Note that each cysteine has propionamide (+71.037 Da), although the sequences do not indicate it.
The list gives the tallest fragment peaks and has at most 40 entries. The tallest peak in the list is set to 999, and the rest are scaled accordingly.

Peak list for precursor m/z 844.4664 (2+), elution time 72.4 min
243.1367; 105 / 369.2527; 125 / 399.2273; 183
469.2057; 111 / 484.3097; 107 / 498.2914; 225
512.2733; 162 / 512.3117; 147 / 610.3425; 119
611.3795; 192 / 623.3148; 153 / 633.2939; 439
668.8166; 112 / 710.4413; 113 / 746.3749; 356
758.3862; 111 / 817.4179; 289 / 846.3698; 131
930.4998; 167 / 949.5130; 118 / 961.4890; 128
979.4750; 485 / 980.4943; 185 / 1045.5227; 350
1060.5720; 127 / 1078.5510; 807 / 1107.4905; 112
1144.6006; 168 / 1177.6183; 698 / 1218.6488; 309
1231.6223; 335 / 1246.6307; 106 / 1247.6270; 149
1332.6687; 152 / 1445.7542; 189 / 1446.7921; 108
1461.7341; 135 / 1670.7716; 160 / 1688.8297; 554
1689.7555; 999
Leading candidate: IEITSVDLALGNETGR
Probability correct: 0.90
PTMs: none | Explained intensity: 27% | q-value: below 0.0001 | Organism: Homo sapiens | Measured neutral mass: 1686.918 Da | Order not shown by the fragments: I1-E2, G11-R16
Identified fragments:
b2: 243.14
y6: 633.29
y7: 746.37
b7: 758.39
y8: 817.42
y9: 930.50
y10: 1045.52
y11: 1144.60
y12: 1231.62
y13: 1332.67
y14: 1445.75

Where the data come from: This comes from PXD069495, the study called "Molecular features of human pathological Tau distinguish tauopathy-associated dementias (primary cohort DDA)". The biological material was derived from Homo sapiens. Sample conditions: material: cerebral cortex; clinical group: Alzheimer disease; extract: sarkosyl-insoluble fraction. Proteolytic enzyme: trypsin. The instrument in this experiment was timsTOF Pro.